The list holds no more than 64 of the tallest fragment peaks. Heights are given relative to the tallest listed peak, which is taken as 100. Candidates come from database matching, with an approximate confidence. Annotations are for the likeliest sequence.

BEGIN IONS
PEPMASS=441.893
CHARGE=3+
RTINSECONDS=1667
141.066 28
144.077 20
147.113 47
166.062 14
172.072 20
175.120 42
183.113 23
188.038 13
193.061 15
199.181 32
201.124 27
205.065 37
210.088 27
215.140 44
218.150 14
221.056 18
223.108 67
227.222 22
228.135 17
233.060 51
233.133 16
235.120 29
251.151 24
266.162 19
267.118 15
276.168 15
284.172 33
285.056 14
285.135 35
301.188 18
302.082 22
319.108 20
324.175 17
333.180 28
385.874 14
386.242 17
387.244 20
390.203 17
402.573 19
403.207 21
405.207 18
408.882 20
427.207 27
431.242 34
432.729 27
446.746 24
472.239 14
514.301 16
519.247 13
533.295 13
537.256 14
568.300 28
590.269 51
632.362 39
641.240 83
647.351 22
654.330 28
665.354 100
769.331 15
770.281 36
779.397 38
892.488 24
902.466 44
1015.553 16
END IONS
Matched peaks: 144.077 is a2; 147.113 is y1; 172.072 is b2; 266.162 is y2-H2O; 284.172 is y2; 302.082 is b3-NH3; 319.108 is b3; 333.180 is y5++; 390.203 is y6++; 431.242 is y3; 446.746 is y7++; 519.247 is internal-PHFH; 568.300 is y4; 665.354 is y5; 779.397 is y6; 892.488 is y7
Sequence: NGM(ox)ILNPHFHK
ID confidence: 99%
Mods: oxidation on M3; Chemical formula: C59H90N18O15S; Theoretical neutral mass: 1322.6554 Da; Share of listed intensity explained: 28%; Backbone bonds with an ion: 9 of 10; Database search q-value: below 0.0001; From protein: Large ribosomal subunit protein eL13 (rpl13, Q90Z10); Precursor neutral mass: 1322.657 Da; Order taken from the database: N1-G2

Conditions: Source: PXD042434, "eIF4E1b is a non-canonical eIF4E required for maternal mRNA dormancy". The origin of the sample is Danio rerio. Cleaved with trypsin. Fragmented by HCD.